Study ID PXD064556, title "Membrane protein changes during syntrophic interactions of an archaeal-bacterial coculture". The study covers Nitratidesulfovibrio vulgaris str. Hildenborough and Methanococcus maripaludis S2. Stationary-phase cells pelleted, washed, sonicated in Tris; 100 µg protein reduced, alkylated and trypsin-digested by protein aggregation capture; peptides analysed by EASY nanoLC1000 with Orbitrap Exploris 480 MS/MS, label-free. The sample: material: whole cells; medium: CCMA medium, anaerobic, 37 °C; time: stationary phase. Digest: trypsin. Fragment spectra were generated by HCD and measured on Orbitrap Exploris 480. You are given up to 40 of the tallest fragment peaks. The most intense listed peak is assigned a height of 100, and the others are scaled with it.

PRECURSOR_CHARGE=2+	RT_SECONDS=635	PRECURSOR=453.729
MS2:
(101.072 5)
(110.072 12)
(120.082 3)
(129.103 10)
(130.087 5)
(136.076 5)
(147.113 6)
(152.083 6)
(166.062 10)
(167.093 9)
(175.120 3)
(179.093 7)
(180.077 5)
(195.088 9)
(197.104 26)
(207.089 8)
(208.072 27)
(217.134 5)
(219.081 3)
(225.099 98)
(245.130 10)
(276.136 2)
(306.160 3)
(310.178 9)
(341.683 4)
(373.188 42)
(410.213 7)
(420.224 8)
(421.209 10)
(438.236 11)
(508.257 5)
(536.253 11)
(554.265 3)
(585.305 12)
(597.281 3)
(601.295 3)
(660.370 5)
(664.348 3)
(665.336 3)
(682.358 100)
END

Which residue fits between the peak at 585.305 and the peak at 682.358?
With a residue mass of 97.053, proline (P) matches the gap of 97.053.

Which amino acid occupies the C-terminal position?
K = lysine.

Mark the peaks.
[(101.07, "Q immonium"), (110.07, "H immonium"), (120.08, "F immonium"), (129.10, "y1-H2O"), (130.09, "y1-NH3"), (136.08, "Y immonium"), (147.11, "y1"), (197.10, "a2"), (207.09, "b2-H2O"), (217.13, "int PF-CO"), (225.10, "b2"), (245.13, "int PF"), (276.14, "int FQ"), (310.18, "y2"), (341.68, "y5^2"), (373.19, "int PFQ"), (410.21, "y6^2"), (420.22, "y3-H2O"), (421.21, "y3-NH3"), (438.24, "y3"), (536.25, "int PFQY"), (585.31, "y4"), (597.28, "b5"), (665.34, "y5-NH3"), (682.36, "y5")]

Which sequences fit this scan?
1) SHPFQYK 99%

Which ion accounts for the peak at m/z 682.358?
m/z 682.358 represents y5, namely the last 5 residues (PFQYK), charge 1+.

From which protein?
Pyridoxamine 5'-phosphate oxidase N-terminal domain-containing protein (MMP0624, Q6LZK3, Methanococcus maripaludis), residues 71 to 77.